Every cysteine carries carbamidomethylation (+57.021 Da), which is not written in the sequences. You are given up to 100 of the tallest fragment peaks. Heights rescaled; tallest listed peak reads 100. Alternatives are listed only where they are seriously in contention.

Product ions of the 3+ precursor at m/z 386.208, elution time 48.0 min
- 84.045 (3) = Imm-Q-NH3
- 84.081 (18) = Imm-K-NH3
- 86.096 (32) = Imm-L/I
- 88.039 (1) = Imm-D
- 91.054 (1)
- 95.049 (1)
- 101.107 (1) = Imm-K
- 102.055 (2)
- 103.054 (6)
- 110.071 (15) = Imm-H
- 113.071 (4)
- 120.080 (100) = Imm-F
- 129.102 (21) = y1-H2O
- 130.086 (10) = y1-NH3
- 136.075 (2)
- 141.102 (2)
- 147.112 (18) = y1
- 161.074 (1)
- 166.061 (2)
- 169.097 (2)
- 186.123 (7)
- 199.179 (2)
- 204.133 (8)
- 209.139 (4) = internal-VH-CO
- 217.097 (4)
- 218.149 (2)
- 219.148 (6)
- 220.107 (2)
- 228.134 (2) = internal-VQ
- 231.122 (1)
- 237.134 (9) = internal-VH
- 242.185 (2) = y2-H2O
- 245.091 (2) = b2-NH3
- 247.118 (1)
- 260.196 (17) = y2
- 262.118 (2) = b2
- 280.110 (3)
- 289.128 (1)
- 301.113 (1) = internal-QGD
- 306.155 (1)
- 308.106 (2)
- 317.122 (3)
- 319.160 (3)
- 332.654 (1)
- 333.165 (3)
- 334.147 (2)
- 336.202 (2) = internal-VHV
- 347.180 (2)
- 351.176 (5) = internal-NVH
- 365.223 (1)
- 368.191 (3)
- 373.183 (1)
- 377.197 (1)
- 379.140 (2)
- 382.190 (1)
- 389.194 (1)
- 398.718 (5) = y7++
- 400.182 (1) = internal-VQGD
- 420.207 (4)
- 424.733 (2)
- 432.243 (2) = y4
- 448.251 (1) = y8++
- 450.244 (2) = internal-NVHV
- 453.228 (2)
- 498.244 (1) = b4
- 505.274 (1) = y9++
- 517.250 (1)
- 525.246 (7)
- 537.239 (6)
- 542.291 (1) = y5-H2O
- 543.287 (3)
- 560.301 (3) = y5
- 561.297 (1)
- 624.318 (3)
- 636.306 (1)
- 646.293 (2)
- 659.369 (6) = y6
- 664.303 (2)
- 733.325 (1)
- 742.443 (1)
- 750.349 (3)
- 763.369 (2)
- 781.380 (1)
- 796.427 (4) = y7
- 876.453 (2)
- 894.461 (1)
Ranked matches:
- FNVHVQGDLK (prob. 0.99)
Modifications: none; Explained intensity: 69%; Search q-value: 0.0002; Taxon: Mytilus edulis; Stretches of unproven order: G7-D8

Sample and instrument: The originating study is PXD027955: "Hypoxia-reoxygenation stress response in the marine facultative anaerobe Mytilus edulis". The sample material stems from Mytilus edulis. Sample conditions: material: digestive gland mitochondria; extract: phosphoprotein enrichment; treatment: hypoxia-reoxygenation (10 min anoxia, 15 min reoxygenation). The proteins underwent trypsin digestion. Instrument for these spectra: Q Exactive.